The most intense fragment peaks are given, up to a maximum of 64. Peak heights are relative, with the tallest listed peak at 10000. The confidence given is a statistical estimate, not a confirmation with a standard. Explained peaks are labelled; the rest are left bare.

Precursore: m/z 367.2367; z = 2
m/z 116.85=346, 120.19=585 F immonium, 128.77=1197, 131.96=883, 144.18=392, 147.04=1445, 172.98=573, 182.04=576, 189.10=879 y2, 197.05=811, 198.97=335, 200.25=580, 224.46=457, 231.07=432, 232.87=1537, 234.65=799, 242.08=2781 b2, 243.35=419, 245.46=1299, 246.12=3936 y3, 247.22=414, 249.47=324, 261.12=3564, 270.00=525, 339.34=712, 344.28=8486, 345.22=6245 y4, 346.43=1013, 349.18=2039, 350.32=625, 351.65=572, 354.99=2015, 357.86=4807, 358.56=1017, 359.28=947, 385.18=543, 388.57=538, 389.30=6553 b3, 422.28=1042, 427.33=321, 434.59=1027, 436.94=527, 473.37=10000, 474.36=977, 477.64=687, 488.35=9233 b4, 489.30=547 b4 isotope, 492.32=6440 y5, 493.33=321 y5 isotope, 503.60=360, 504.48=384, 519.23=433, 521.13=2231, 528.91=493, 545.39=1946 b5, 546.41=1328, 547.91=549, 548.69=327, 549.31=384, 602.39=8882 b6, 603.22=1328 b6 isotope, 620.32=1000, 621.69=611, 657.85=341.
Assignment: KIFVGGI (low, 45%); alternatively KLFVGGI (low, 45%); alternatively KLFVGGL (very low, 10%)
Mass alone cannot separate the I and L versions.
Neutral mass: 732.459 Da

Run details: The sample was obtained from Homo sapiens. Sample conditions: strain: ABC-1; material: cells; health: lung adenocarcinoma. Cleavage enzyme: trypsin. Acquisition details: instrument LTQ Orbitrap, fragmentation CID. Fragment m/z values are accurate only to about 0.5.